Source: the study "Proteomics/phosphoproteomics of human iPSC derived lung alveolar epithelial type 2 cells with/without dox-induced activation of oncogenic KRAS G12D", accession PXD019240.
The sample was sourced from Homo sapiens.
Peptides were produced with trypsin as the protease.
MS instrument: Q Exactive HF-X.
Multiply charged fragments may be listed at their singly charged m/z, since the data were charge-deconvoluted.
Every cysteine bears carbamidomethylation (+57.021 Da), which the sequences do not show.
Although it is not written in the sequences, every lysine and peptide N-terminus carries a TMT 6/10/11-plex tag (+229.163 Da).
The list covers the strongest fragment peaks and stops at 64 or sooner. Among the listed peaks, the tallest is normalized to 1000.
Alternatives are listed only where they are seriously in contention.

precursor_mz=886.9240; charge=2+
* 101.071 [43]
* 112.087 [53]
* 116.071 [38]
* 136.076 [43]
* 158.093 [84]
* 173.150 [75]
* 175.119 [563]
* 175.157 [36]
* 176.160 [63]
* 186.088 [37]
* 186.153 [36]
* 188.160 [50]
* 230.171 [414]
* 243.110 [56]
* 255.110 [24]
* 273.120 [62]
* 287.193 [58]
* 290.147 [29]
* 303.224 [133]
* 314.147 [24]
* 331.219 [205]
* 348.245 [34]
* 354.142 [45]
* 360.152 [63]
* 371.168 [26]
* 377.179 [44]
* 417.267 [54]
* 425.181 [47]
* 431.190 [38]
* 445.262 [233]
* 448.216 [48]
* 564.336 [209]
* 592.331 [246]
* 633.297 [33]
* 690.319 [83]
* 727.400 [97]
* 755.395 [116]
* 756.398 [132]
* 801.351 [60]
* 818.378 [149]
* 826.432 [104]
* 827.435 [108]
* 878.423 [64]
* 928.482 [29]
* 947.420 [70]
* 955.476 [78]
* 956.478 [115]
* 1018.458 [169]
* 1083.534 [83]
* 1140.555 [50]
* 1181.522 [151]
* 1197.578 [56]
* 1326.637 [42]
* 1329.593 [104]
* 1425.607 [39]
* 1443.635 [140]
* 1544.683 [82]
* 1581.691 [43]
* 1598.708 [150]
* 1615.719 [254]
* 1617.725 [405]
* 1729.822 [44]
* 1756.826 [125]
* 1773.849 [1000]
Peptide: TNFYAEQGGQASDR (99%)
Modifications: only the fixed ones; Formula: C72[13C]4H114N21[15N]O27; Share of listed intensity explained: 57%; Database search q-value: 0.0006; Source protein: Alanine--tRNA ligase, mitochondrial (AARS2, Q5JTZ9); Location: 562-575; Protein's organism: Homo sapiens; Neutral mass: 1771.833 Da; Order not shown by the fragments: none
Annotation:
* 101.071 [43] = imm. Q
* 112.087 [53] = imm. R-NH3
* 116.071 [38] = ?
* 136.076 [43] = imm. Y
* 158.093 [84] = y_1-NH3
* 173.150 [75] = ?
* 175.119 [563] = y_1
* 175.157 [36] = ?
* 176.160 [63] = ?
* 186.088 [37] = int. QG
* 186.153 [36] = ?
* 188.160 [50] = ?
* 230.171 [414] = intact tag
* 243.110 [56] = int. QGG
* 255.110 [24] = ?
* 273.120 [62] = y_2-NH3
* 287.193 [58] = ?
* 290.147 [29] = y_2
* 303.224 [133] = a_1
* 314.147 [24] = int. GGQA
* 331.219 [205] = b_1
* 348.245 [34] = ?
* 354.142 [45] = ?
* 360.152 [63] = y_3-NH3
* 371.168 [26] = int. QGGQ
* 377.179 [44] = y_3
* 417.267 [54] = a_2
* 425.181 [47] = int. NFY
* 431.190 [38] = y_4-NH3
* 445.262 [233] = b_2
* 448.216 [48] = y_4
* 564.336 [209] = a_3
* 592.331 [246] = b_3
* 633.297 [33] = y_6
* 690.319 [83] = y_7
* 727.400 [97] = a_4
* 755.395 [116] = b_4
* 756.398 [132] = ?
* 801.351 [60] = y_8-NH3
* 818.378 [149] = y_8
* 826.432 [104] = b_5
* 827.435 [108] = b_5 M+1
* 878.423 [64] = ?
* 928.482 [29] = ?
* 947.420 [70] = y_9
* 955.476 [78] = b_6
* 956.478 [115] = ?
* 1018.458 [169] = y_10
* 1083.534 [83] = b_7
* 1140.555 [50] = b_8
* 1181.522 [151] = y_11
* 1197.578 [56] = b_9
* 1326.637 [42] = ?
* 1329.593 [104] = ?
* 1425.607 [39] = y_13-NH3
* 1443.635 [140] = ?
* 1544.683 [82] = ?
* 1581.691 [43] = ?
* 1598.708 [150] = ?
* 1615.719 [254] = ?
* 1617.725 [405] = ?
* 1729.822 [44] = ?
* 1756.826 [125] = ?
* 1773.849 [1000] = ?